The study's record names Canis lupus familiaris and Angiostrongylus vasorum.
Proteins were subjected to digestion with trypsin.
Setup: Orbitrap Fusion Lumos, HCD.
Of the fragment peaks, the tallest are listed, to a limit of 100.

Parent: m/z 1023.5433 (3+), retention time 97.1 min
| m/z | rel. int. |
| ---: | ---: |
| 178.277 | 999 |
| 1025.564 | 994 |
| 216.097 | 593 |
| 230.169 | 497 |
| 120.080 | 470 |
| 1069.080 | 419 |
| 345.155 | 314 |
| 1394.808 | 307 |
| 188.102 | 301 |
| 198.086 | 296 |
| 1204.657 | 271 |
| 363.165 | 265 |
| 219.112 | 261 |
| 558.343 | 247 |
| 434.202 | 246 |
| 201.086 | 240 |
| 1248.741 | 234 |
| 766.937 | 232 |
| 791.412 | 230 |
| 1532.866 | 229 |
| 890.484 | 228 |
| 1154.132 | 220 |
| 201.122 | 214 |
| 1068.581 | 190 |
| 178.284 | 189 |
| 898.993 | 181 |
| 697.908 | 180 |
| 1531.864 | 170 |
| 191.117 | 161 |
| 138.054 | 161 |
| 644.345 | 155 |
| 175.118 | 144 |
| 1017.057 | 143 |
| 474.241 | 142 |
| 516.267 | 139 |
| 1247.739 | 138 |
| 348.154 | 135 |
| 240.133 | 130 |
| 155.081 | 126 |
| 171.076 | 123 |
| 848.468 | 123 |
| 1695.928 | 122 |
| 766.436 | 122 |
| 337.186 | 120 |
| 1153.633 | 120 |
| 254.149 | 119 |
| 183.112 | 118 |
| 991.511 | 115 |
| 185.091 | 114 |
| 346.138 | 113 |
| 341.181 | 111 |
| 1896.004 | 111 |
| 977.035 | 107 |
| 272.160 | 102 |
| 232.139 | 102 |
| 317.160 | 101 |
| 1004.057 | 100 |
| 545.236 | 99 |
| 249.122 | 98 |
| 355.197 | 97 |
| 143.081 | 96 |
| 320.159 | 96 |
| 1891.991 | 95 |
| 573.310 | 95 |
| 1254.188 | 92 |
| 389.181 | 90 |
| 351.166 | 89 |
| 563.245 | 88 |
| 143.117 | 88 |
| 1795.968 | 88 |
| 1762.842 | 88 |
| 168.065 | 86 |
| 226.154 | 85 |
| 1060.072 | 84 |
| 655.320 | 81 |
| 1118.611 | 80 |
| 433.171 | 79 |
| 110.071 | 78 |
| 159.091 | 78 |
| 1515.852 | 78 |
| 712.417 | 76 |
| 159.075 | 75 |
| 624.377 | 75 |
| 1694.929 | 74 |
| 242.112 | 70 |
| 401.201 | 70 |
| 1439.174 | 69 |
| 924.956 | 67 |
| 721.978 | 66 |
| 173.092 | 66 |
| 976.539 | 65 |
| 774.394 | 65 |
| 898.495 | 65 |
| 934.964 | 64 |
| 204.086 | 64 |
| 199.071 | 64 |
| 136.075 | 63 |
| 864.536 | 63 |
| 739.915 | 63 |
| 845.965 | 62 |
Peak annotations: imm. H = 110.071 | imm. F = 120.080 | imm. Y = 136.075 | y1 = 175.118 | a2 = 188.102 | b2-H2O = 198.086 | b2-NH3 = 199.071 | b2 = 216.097 | intact tag = 230.169 | y2 = 232.139 | int(SPG) = 242.112 | int(PGV) = 254.149 | int(TGL) = 272.160 | int(TFA) = 320.159 | int(SPGV) = 341.181 | b3-H2O = 345.155 | b3-NH3 = 346.138 | int(FAE) = 348.154 | int(GLSP) = 355.197 | b3 = 363.165 | int(AEVT) = 401.201 | b4 = 434.202 | y4 = 474.241 | b5-H2O = 545.236 | b5 = 563.245 | y5 = 573.310 | y9 2+ = 624.377 | y6 = 644.345 | int(PGVTYH) = 655.320 | y10 2+ = 697.908 | y11 2+ = 766.436 | y7-NH3 = 774.394 | y7 = 791.412 | y8 = 890.484 | y13 2+ = 898.495 | y15 2+ = 976.539 | y15 2+ iso1 = 977.035 | y17-NH3 2+ = 1060.072 | y17 2+ = 1068.581 | y17 2+ iso1 = 1069.080 | y19 2+ = 1153.633 | y19 2+ iso1 = 1154.132 | y9 = 1247.739 | y10 = 1394.808 | y11 = 1531.864 | y11 iso1 = 1532.866 | y12 = 1694.929 | y12 iso1 = 1695.928 | y13 = 1795.968
Best candidate: NTFAEVTGLSPGVTYHFK(tmt)VFAVNQGR [confident, 99%]
Mods: a TMT 6/10/11-plex tag on K18 | Molecular formula: C138[13C]4H215N36[15N]O39 | Calculated mass: 3067.6082 Da | Share of listed intensity explained: 51% | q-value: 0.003 | Measured neutral mass: 3067.608 Da | Order not shown by the fragments: N1-T2, V6-T7, G8-L9, S10-P11, G12-V13, N23-Q24